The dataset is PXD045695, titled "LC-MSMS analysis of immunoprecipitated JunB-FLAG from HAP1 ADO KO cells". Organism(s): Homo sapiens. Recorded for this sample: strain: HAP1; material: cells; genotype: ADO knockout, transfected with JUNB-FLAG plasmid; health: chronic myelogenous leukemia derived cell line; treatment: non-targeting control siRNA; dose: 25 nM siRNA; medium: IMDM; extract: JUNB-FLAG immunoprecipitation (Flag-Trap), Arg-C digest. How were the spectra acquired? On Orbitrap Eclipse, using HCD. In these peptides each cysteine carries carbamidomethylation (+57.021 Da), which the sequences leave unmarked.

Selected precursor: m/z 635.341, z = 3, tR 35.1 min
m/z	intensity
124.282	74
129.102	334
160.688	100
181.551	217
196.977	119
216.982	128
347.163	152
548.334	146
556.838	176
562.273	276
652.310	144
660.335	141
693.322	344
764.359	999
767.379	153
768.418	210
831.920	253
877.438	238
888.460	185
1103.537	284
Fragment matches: 562.273 y4, 693.322 y5 +M, 347.163 y5++, 764.359 y6 +A, 877.438 y7 +I, 660.335 y11++, 831.920 y14++ +LTE, 888.460 y15++ +L
Proposed peptide: KLLTEKDAQIAMMQQR
Confidence: 0.90
Modifications: none
Monoisotopic mass: 1903.0019 Da
Matched intensity: 55%
Backbone bonds with an ion: 7 of 15
Neutral mass: 1903.001 Da